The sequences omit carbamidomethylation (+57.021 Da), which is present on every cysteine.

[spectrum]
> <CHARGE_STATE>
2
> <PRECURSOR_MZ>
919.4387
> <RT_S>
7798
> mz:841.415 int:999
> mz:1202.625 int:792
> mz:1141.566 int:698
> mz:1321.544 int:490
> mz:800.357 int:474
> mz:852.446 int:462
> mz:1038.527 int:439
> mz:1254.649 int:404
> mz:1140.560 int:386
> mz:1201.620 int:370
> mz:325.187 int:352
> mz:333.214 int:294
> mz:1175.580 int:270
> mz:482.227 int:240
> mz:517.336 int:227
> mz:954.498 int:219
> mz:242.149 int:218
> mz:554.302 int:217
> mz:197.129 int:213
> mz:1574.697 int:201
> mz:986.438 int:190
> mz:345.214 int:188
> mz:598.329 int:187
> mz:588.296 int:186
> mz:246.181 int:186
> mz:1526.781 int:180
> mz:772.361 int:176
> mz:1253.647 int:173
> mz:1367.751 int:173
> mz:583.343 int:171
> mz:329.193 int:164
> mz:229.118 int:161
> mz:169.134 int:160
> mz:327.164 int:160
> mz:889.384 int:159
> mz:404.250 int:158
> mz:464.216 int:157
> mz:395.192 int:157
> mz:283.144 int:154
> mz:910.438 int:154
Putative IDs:
1) (-17.03)-QISTSYHWGYDLASVK | 0.90
Modified residues: cyclisation to pyroglutamate on the N-terminus; Chemical formula: C85H120N20O26; Mass error: -2.9 ppm; Intensity explained: 40%; Cleavages seen: 7 of 15; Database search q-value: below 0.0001; Organism: Aquifex aeolicus
Explained peaks:
- a2, 197.129
- y2, 246.181
- y3, 333.214
- b4-H2O, 395.192
- y4, 404.250
- b5-H2O, 482.227
- y5, 517.336
- y10²⁺, 588.296
- a7, 772.361
- b7, 800.357
- y8, 852.446
- precursor-H2O²⁺, 910.438
- b8, 986.438
- y9, 1038.527
- y10, 1175.580
- b11, 1321.544
- b14-H2O, 1574.697
Further peaks fit a co-eluting peptide: EVLQLLGELPPQESQR (2+), giving b2 229.118, b5 583.343, y7 841.415, y8 954.498, y10 1140.560, y11 1253.647

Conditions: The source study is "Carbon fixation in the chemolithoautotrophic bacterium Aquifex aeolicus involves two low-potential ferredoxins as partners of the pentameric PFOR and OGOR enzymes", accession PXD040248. The sample was obtained from Aquifex aeolicus. Sample conditions: strain: VF5; material: cells; medium: SME mineral medium with thiosulfate under H2/CO2; time: late exponential phase; extract: total protein extract (5% SDS), S-Trap digestion. The protease here was trypsin. Instrument: Q Exactive, HCD.